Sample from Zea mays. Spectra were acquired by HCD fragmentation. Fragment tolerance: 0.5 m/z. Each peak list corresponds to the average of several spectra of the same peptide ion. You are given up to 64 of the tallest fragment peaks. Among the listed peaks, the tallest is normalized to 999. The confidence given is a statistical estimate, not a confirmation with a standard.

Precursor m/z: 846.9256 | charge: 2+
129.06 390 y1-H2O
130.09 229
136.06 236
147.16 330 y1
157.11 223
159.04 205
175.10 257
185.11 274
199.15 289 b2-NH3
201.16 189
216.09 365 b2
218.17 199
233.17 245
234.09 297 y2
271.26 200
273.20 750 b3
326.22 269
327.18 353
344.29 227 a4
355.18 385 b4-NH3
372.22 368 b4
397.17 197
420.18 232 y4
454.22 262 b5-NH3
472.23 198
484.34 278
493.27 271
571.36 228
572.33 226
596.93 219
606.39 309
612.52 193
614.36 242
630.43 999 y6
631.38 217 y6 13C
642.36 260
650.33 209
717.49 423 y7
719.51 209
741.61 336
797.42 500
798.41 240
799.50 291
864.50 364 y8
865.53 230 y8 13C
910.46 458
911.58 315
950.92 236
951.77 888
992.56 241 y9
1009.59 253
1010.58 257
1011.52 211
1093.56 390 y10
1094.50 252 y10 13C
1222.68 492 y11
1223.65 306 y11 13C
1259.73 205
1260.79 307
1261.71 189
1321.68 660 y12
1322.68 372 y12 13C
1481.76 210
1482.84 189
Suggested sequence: TNGVVETQFSPLGESK
Chance of being right: 99%
Also possible: nothing close
Chemical formula: C73H117N19O27; Residues the ladder does not order: T1-N2, P11-L12, G13-E14